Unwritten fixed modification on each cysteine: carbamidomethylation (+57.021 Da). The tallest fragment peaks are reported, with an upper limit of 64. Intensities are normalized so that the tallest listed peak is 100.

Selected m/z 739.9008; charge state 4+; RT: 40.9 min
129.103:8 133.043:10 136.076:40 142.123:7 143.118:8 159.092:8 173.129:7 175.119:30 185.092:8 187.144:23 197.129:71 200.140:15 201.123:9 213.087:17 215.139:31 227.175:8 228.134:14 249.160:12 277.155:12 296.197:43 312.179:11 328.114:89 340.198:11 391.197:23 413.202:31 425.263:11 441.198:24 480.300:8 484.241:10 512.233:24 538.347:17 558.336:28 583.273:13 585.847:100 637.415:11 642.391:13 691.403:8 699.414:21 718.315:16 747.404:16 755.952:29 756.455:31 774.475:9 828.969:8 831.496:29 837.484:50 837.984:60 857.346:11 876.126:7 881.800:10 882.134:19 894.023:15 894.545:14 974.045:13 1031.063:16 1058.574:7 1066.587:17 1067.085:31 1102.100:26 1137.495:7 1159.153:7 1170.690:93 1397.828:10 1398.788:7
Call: LTVPDDIAANCIYLNIPNKGHVLLHR (0.99)
Modified residues: only the fixed ones
Monoisotopic mass: 2955.5753 Da
Precursor error: -0.4 ppm
Explained intensity: 88%
Cleavages seen: 20 of 25
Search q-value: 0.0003
Protein's organism: Homo sapiens
Order not shown by the fragments: L1-T2, P4-I7, P17-N18
Peaks accounted for:
ion	m/z
Imm-C(cam)	133.043
Imm-Y	136.076
int. TV-CO	173.129
y1	175.119
int. PD-CO	185.092
a2	187.144
b2-H2O	197.129
int. LN-CO	200.140
int. TV	201.123
int. PD	213.087
b2	215.139
int. LL	227.175
int. LN	228.134
int. IY-CO	249.160
int. IY	277.155
b3-H2O	296.197
y2	312.179
int. PDD	328.114
int. PNK	340.198
int. YLN	391.197
int. TVPD	413.202
y3	425.263
int. PDDI	441.198
y8(2+)	480.300
int. PDDIA	512.233
y4	538.347
int. PDDIAA	583.273
y10(2+)	585.847
y5	637.415
y11(2+)	642.391
y12(2+)	699.414
y13(2+)	755.952
y13(2+) iso1	756.455
y6	774.475
y14-NH3(2+)	828.969
y7	831.496
y14(2+)	837.484
y14(2+) iso1	837.984
y23(3+)	881.800
y23(3+) iso1	882.134
y15(2+)	894.023
y16(2+)	974.045
y17(2+)	1031.063
y18(2+)	1066.587
y18(2+) iso1	1067.085
y19(2+)	1102.100
y10	1170.690
y12	1397.828

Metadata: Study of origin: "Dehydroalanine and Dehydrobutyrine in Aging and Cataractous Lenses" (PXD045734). In terms of species, the sample is from Homo sapiens. Sample details: material: lens fiber cells; extract: urea-insoluble fraction. Proteolysis: trypsin. Instrument: Q Exactive, HCD.